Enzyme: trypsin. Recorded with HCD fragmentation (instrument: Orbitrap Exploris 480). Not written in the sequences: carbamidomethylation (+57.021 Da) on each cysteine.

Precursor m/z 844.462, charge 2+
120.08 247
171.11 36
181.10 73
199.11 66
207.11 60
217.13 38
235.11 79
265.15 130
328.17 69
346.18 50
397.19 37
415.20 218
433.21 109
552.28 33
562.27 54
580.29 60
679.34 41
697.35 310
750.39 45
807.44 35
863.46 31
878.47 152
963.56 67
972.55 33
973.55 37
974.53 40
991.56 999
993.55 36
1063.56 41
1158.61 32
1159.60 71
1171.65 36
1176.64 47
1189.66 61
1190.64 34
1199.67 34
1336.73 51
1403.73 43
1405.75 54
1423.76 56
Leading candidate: KGPAPENLAIPTFSFV
Estimated probability: 0.90
Molecular formula: C80H122N18O22 | Calculated monoisotopic mass: 1686.8981 Da | Matched intensity: 77% | Cleavages seen: 7 of 15 | Measured neutral mass: 1686.909 Da | Order not shown by the fragments: K1-P3, A4-L8, P11-T12, F15-V16
Fragment annotation:
ion	m/z
immonium F	120.08
internal PT-CO	171.11
internal PT-H2O	181.10
internal PT	199.11
internal FS-CO	207.11
internal FS	235.11
y(2)	265.15
internal PTF-H2O	328.17
internal PTF	346.18
internal PTFS	433.21
y(6)-H2O	679.34
y(6)	697.35
b(8)	807.44
y(8)-H2O	863.46
b(9)	878.47
a(10)	963.56
b(10)-H2O	973.55
b(10)-NH3	974.53
b(10)	991.56
b(12)-H2O	1171.65
b(12)	1189.66
b(13)	1336.73
y(13)	1405.75
b(14)	1423.76